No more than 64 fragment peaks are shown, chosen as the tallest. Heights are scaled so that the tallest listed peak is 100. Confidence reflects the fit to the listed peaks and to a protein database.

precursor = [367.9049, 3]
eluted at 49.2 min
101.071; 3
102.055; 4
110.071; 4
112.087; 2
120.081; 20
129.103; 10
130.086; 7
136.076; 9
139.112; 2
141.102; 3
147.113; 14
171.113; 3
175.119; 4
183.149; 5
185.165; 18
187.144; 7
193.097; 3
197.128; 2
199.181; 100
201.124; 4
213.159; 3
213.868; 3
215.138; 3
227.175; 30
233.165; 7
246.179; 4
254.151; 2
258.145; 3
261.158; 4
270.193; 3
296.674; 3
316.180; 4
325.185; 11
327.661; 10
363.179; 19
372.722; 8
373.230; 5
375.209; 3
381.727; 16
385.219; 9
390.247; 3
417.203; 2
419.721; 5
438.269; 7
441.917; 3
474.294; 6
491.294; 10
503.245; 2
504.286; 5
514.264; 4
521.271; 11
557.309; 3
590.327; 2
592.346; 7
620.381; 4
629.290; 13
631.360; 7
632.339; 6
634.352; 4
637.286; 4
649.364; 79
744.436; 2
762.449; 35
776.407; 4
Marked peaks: 147.113 [y1 +K], 390.247 [y3 +SR], 491.294 [y4 +T], 592.346 [y5 +T], 296.674 [y5^2+], 649.364 [y6 +G], 325.185 [y6^2+], 762.449 [y7 +I], 381.727 [y7^2+], 438.269 [y8^2+ +I], 227.175 [b2 +LL], 129.103 [y1-H2O], 130.086 [y1-NH3], 632.339 [y6-NH3], 316.180 [y6-H2O^2+], 744.436 [y7-H2O], 372.722 [y7-H2O^2+], 199.181 [a2], 171.113 [internal IG], 112.087 [R-NH3 immonium]
Peptide: LLIIGTTSRK
Confidence: 99%
Lower-ranked matches: none
Theoretical neutral mass: 1100.6917 Da | Error: +1.0 ppm | Intensity explained: 59% | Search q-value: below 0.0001 | Protein match: Vesicle-fusing ATPase (Nsf, P46460) | Location: 640-649 | Species: Mus musculus | Observed mass: 1100.693 Da

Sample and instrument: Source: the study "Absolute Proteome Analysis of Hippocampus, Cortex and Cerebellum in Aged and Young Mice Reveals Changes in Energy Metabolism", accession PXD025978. Sample from Mus musculus. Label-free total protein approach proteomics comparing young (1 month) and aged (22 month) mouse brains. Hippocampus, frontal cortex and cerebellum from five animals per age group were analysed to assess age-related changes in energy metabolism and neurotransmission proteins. Protease: trypsin. The fragmentation method was HCD, and the measurements were made on Q Exactive HF.